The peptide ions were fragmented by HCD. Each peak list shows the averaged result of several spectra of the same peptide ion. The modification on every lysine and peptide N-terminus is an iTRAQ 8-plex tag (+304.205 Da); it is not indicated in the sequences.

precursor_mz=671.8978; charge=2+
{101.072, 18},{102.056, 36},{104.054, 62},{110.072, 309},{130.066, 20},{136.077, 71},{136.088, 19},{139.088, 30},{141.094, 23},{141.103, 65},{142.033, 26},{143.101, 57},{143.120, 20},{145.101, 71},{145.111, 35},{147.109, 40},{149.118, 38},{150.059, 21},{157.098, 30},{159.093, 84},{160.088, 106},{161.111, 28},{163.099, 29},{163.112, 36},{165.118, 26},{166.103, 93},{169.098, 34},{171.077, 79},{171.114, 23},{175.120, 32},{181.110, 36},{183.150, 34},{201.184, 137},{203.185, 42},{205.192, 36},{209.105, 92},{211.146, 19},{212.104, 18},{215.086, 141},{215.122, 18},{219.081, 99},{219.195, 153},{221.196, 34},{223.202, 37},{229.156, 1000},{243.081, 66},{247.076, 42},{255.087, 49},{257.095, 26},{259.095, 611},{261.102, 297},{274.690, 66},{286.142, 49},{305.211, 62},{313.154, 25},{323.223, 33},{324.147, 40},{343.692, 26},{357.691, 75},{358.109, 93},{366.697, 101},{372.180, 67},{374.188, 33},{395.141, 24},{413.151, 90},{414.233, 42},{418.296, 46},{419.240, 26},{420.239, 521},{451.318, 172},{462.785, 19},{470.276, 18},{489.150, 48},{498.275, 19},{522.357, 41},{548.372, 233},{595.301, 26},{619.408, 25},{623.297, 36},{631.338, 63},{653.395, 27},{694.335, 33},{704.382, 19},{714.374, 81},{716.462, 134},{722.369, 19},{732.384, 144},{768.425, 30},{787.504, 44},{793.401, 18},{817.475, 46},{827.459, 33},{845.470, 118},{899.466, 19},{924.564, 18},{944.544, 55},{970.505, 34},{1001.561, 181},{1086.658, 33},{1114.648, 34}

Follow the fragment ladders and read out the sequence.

Precursor neutral mass is 1341.781 Da (m/z 671.8978, charge state 2+).

b series, read from the N-terminus, starting from a proton (1.007):
b1 420.239: +419.232 = D with the terminal +304.21
b3 631.338: +211.099 = a gap that could be N + P
b4 732.384: +101.046 = T
b5 845.470: +113.086 = L/I
b6 944.544: +99.074 = V
b7 1001.561: +57.017 = G
b8 1114.648: +113.087 = L/I
From: last b ion; to: whole peptide (MH+ - H2O); difference: 210.13 = a gap that could be L/I + P

From these steps alone: D<gap 211.099>TLVGL<gap 210.13>. Leu and Ile weigh the same, so both are written L.

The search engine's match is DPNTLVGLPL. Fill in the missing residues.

PN weighs 211.096, for the gap of 211.099.
PL weighs 210.137, for the gap of 210.13.
The whole peptide comes to 1341.781 Da, against 1341.781 measured.

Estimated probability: 99%
Fragment matches: 211.146 y2-H2O; 229.156 y2; 305.211 tag ion; 313.154 int(PNT); 420.239 b1; 631.338 b3; 704.382 a4; 714.374 b4-H2O; 732.384 b4; 817.475 a5; 827.459 b5-H2O; 845.470 b5; 944.544 b6; 1001.561 b7; 1086.658 a8; 1114.648 b8